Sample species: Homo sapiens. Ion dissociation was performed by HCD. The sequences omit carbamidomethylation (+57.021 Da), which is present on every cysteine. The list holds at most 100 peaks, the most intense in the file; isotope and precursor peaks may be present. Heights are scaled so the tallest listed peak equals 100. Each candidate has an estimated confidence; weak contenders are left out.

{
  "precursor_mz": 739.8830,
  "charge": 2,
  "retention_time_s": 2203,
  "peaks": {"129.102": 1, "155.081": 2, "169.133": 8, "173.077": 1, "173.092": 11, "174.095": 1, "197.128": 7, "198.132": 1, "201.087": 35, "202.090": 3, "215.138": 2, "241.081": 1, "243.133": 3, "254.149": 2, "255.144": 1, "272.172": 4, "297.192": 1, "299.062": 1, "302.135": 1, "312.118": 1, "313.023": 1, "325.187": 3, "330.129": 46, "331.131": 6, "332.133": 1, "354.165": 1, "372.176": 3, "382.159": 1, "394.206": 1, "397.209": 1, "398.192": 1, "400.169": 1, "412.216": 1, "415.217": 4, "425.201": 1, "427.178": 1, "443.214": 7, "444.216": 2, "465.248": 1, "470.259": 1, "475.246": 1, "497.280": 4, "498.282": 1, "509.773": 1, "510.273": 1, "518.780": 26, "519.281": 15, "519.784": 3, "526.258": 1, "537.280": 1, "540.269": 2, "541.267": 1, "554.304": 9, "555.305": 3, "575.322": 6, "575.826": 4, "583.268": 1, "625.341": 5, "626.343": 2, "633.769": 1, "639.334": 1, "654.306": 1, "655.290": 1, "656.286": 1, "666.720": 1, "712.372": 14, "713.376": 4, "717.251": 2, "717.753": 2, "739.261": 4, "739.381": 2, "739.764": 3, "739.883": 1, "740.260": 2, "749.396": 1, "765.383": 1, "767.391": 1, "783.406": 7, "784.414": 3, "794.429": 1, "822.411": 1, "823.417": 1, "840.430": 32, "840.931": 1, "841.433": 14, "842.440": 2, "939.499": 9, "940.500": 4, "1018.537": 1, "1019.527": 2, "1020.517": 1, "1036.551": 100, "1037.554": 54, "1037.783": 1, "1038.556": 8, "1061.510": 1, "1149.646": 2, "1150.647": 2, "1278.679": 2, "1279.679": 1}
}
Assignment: AEELPVGASAGPQPR, probability 0.99
Modifications: none; Formula: C63H103N19O22; Mass error: -0.7 ppm; Matched intensity: 93%; Bond coverage: 11 of 14; Protein match: Beta-taxilin (TXLNB, Q8N3L3); Residues: 659-673
Fragment matches: internal GP at 155.081, internal PV-CO at 169.133, a2+ at 173.092, a2+ M+1 at 174.095, internal PV at 197.128, internal PV M+1 at 198.132, b2+ at 201.087, b2+ M+1 at 202.090, internal EL-CO at 215.138, internal EL at 243.133, internal PVG at 254.149, y2-NH3+ at 255.144, y2+ at 272.172, a3+ at 302.135, b3-H2O+ at 312.118, internal PVGA at 325.187, b3+ at 330.129, b3+ M+1 at 331.131, b3+ M+2 at 332.133, internal EEL-H2O at 354.165, internal EEL at 372.176, internal PVGAS at 412.216, a4+ at 415.217, b4-H2O+ at 425.201, b4+ at 443.214, b4+ M+1 at 444.216, y4+ at 497.280, y4+ M+1 at 498.282, y11-H2O++ at 509.773, y11-H2O++ M+1 at 510.273, y11++ at 518.780, y11++ M+1 at 519.281, y11++ M+2 at 519.784, y5-NH3+ at 537.280, b5+ at 540.269, b5+ M+1 at 541.267, y5+ at 554.304, y5+ M+1 at 555.305, y12++ at 575.322, y12++ M+1 at 575.826, y6+ at 625.341, y6+ M+1 at 626.343, b6+ at 639.334, y7+ at 712.372, y7+ M+1 at 713.376, parent++ at 739.883, b8+ at 767.391, y8+ at 783.406, y8+ M+1 at 784.414, y9+ at 840.430, y9+ M+1 at 841.433, y9+ M+2 at 842.440, y10+ at 939.499, y10+ M+1 at 940.500, y11-H2O+ at 1018.537, y11-NH3+ at 1019.527, y11+ at 1036.551, y11+ M+1 at 1037.554, y11+ M+2 at 1038.556, y12+ at 1149.646, y12+ M+1 at 1150.647, y13+ at 1278.679, y13+ M+1 at 1279.679